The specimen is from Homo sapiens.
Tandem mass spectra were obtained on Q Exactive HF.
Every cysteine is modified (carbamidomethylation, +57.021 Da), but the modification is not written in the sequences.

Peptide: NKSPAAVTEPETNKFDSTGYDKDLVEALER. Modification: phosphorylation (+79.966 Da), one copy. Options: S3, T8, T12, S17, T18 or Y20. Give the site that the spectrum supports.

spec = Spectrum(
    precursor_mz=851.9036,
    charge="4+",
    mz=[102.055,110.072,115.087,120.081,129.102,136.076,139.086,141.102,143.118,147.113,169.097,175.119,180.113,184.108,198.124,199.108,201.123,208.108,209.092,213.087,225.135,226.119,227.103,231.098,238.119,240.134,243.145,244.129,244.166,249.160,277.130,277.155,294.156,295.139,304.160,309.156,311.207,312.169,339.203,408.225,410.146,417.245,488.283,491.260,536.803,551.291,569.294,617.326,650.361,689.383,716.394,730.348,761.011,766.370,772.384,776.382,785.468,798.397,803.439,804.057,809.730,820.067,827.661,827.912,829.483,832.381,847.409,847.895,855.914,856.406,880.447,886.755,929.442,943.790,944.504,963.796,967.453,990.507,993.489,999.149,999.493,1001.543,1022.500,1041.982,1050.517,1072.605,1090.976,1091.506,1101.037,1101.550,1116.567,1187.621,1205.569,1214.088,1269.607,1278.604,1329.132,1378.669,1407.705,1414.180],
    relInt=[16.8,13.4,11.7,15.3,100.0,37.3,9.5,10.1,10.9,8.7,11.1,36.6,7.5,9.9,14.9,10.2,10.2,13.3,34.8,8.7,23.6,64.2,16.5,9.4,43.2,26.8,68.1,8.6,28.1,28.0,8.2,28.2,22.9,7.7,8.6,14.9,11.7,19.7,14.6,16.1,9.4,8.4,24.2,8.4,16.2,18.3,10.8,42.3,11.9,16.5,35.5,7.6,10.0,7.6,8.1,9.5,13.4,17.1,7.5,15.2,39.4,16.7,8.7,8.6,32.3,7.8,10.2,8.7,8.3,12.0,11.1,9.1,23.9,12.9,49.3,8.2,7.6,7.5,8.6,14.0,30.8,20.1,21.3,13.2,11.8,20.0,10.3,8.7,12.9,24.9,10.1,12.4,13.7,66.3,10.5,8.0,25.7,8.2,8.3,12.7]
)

Compatible with y27+++ at 999.149, y23++ at 1329.132 and y25++ at 1414.180: S3. Not compatible: T8. The ions y21+++ at 809.730, y21++ at 1214.088 and y23++ at 1329.132 fit S3 and not T12. Checked against y21+++ at 809.730, y21++ at 1214.088 and y23++ at 1329.132: S3 fits, no fit for S17. The modified residue is S3: NKS(+79.97)PAAVTEPETNKFDSTGYDKDLVEALER.

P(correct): 0.99
Marked peaks:
- imm. E, 102.055
- imm. F, 120.081
- imm. Y, 136.076
- internal-PA-CO, 141.102
- internal-PA, 169.097
- y1, 175.119
- internal-EP-CO, 199.108
- internal-VT, 201.123
- internal-EP-H2O, 209.092
- internal-TE-H2O, 213.087
- b2-H2O, 225.135
- b2-NH3, 226.119
- internal-EP, 227.103
- internal-TE, 231.098
- internal-PAA, 240.134
- b2, 243.145
- internal-DK, 244.129
- y2, 304.160
- b3-H3PO4, 312.169
- internal-PAAV, 339.203
- b3, 410.146
- y3, 417.245
- y4, 488.283
- internal-TNKF, 491.260
- y9++, 536.803
- b6-H3PO4, 551.291
- internal-PAAVTE, 569.294
- y5, 617.326
- b7-H3PO4, 650.361
- y6, 716.394
- y14++, 798.397
- y21+++, 809.730
- y7, 829.483
- precursor-H2O++++, 847.409
- b15++, 847.895
- y15++, 855.914
- b16-H3PO4++, 856.406
- b9-H3PO4, 880.447
- y16++, 929.442
- y8, 944.504
- y17++, 993.489
- y27+++, 999.149
- y27+++ isotope, 999.493
- y18++, 1050.517
- y9, 1072.605
- y19++, 1101.037
- y19++ isotope, 1101.550
- y10, 1187.621
- y21-NH3++, 1205.569
- y21++, 1214.088
- y22-H2O++, 1269.607
- y22++, 1278.604
- y23++, 1329.132
- y24++, 1378.669
- y12, 1407.705
- y25++, 1414.180